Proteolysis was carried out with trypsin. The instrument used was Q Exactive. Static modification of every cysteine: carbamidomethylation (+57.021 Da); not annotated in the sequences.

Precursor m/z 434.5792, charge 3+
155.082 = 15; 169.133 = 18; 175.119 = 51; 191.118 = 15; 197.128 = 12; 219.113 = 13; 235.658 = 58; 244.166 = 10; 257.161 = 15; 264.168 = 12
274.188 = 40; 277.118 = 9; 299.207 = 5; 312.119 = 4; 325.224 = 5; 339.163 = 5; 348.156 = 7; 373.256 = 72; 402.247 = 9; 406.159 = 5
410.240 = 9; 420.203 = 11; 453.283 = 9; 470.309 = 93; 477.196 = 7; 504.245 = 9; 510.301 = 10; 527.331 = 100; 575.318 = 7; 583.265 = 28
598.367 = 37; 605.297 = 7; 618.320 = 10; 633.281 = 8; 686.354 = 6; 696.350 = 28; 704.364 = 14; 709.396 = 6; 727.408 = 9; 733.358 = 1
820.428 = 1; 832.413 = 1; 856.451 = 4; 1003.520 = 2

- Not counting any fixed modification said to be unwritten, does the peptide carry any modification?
  No.

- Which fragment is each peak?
  internal-GP	155.082
internal-PV-CO	169.133
y1+	175.119
internal-AF-CO	191.118
internal-PV	197.128
internal-AF	219.113
y4++	235.658
y2-NH3+	257.161
y5++	264.168
y2+	274.188
internal-FE	277.118
b3+	299.207
internal-AFE	348.156
y3+	373.256
internal-FEE	406.159
y4-NH3+	453.283
y4+	470.309
internal-AFEE	477.196
y5-NH3+	510.301
y5+	527.331
b5+	575.318
y6+	598.367
b6-H2O+	686.354
b6+	704.364
y7-H2O+	709.396
y7+	727.408
b8+	832.413
y8+	856.451
y9+	1003.520

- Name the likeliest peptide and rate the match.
  VKAFEEAGPVVR
Conf.: 0.99
Other possibilities: none in contention

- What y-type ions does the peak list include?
  y1, y2, y3, y4, y5, y6, y7, y8 and y9.

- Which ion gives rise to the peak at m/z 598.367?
  Identity of m/z 598.367: y6+ - the last 6 residues (AGPVVR), charge 1+.

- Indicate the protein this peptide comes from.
  Complement C3 (LOC106595495, A0A1S3QRL5), residues 1242 to 1253; the same sequence is also encoded elsewhere (other genes: 3).